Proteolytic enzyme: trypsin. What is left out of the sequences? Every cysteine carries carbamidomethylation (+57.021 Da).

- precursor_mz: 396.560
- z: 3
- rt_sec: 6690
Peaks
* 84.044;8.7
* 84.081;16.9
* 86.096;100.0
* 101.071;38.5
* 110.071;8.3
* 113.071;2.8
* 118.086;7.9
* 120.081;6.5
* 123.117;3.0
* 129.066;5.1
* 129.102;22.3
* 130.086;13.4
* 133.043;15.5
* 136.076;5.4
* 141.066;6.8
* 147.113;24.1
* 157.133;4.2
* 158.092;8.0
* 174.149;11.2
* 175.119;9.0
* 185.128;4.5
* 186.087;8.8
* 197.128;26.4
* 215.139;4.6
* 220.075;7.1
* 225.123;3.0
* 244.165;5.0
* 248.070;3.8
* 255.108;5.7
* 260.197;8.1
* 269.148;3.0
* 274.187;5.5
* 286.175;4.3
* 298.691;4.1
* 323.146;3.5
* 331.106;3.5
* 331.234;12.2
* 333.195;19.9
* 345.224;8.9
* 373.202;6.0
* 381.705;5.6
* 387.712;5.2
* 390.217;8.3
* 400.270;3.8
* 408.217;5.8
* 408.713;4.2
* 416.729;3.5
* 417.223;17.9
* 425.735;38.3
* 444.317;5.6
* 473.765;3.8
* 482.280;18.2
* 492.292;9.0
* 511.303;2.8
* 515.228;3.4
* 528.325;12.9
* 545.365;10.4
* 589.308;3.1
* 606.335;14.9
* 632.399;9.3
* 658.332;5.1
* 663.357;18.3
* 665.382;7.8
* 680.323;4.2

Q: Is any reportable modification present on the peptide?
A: Yes, it has cyclisation to pyroglutamate on the N-terminus.

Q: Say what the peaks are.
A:
- y1 +K, 147.113
- y2 +P, 244.165
- y3 +R, 400.270
- y4 +Q, 528.325
- y5 +H, 665.382
- y5(2+), 333.195
- y6(2+) +N, 390.217
- y7(2+) +A, 425.735
- y8(2+) +I, 482.280
- b2 +(pyro)-QL, 225.123
- y1-H2O, 129.102
- y1-NH3, 130.086
- y4-NH3, 511.303
- y6-NH3(2+), 381.705
- y7-NH3(2+), 417.223
- y8-NH3(2+), 473.765
- a1, 84.044
- a2, 197.128
- int. IA-CO, 157.133
- int. AN-CO, 158.092
- int. IA, 185.128
- int. AN, 186.087
- int. ANH, 323.146
- immonium K-NH3, 84.081
- immonium L/I, 86.096
- immonium Q, 101.071
- immonium H, 110.071

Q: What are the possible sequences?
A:
1. (pyro)-QLIANHQRPK, 99%

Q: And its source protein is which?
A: Potassium channel protein (EGV97_02945, A0A1V3A3V3, Helicobacter pylori), residues 362 to 371; number of other genes with the same peptide: 7.

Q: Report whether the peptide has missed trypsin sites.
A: The peptide contains none.

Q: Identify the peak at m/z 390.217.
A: The identity of the m/z 390.217 peak is y6(2+): the last 6 residues (NHQRPK), charge 2+.

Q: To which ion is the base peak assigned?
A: Ion immonium L/I is the peak at m/z 86.096: the immonium ion of leucine or isoleucine.